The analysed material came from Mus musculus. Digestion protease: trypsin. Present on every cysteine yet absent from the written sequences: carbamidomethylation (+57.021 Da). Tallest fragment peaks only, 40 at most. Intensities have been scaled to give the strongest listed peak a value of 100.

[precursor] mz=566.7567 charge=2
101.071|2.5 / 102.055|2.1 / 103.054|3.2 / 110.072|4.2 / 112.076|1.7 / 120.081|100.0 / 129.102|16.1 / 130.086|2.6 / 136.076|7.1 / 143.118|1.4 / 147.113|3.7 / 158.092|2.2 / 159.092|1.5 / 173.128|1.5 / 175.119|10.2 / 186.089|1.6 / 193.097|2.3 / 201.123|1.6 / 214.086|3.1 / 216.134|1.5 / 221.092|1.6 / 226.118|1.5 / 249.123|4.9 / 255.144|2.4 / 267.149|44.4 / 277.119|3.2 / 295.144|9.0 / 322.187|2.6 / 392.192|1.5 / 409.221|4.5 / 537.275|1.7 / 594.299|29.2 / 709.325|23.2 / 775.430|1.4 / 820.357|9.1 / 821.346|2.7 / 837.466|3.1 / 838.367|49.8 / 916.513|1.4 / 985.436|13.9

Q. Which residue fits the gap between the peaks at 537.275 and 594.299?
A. Measured gap 57.024 versus residue mass 57.021: a match to glycine (G).

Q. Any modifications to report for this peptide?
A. The answer is no.

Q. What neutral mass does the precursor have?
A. By the relation M = (m/z − 1.00728) × 2, M is 1131.499 Da.

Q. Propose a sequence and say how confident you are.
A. {"FFEDGQSFR": "secure"}

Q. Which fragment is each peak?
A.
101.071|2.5 Imm-Q / 102.055|2.1 Imm-E / 103.054|3.2 ? / 110.072|4.2 ? / 112.076|1.7 ? / 120.081|100.0 Imm-F / 129.102|16.1 ? / 130.086|2.6 ? / 136.076|7.1 ? / 143.118|1.4 ? / 147.113|3.7 ? / 158.092|2.2 y1-17 / 159.092|1.5 ? / 173.128|1.5 ? / 175.119|10.2 y1 / 186.089|1.6 internal-GQ / 193.097|2.3 ? / 201.123|1.6 ? / 214.086|3.1 ? / 216.134|1.5 ? / 221.092|1.6 ? / 226.118|1.5 ? / 249.123|4.9 internal-FE-28 / 255.144|2.4 ? / 267.149|44.4 a2 / 277.119|3.2 internal-FE / 295.144|9.0 b2 / 322.187|2.6 y2 / 392.192|1.5 y3-17 / 409.221|4.5 y3 / 537.275|1.7 y4 / 594.299|29.2 y5 / 709.325|23.2 y6 / 775.430|1.4 ? / 820.357|9.1 y7-18 / 821.346|2.7 y7-17 / 837.466|3.1 ? / 838.367|49.8 y7 / 916.513|1.4 ? / 985.436|13.9 y8

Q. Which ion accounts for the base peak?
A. Peak m/z 120.081 -> Imm-F: the immonium ion of phenylalanine.

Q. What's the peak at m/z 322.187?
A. The signal at m/z 322.187 corresponds to y2, namely the last 2 residues (FR), charge 1+.

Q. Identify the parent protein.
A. Adhesion G protein-coupled receptor E1 (Adgre1, Q61549), residues 544 to 552.